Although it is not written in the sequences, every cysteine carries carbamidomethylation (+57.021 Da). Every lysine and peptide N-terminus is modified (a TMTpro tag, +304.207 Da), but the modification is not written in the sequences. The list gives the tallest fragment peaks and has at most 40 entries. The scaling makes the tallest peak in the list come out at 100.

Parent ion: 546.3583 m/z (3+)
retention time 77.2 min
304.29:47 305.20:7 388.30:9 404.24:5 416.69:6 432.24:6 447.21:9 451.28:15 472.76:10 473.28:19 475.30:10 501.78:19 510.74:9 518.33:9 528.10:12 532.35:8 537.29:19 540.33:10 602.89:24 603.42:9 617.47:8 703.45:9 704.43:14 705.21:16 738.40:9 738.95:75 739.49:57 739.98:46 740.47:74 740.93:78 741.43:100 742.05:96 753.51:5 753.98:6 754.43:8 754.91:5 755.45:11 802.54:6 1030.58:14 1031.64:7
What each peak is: [(451.28, "y1 +K"), (304.29, "y2++ +R"), (617.47, "y8++"), (404.24, "b1 +V"), (703.45, "b4 +VLS"), (802.54, "b5 +V"), (1030.58, "b7 +LD"), (704.43, "y3-H2O"), (475.30, "a2"), (540.33, "prec-H2O+++"), (1031.64, "b7 isotope")]
Likeliest peptide: VVLSVLDRK 0.90
Chemical formula: C62[13C]14H135N15[15N]4O19 | Error: -0.1 ppm | Matched intensity: 16% | Bond coverage: 5 of 8 | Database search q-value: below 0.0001 | Organism: Streptomyces formicae | Observed mass: 1636.053 Da | Order not shown by the fragments: V2-S4, L6-D7

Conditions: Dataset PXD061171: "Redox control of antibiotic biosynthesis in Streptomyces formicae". Derived from Streptomyces formicae. Recorded for this sample: material: whole-cell biomass; medium: SFM agar; time: 5 days growth. Protease used: trypsin. The instrument in this experiment was Orbitrap Eclipse; ions were fragmented by CID. Fragment m/z values are accurate only to about 0.5.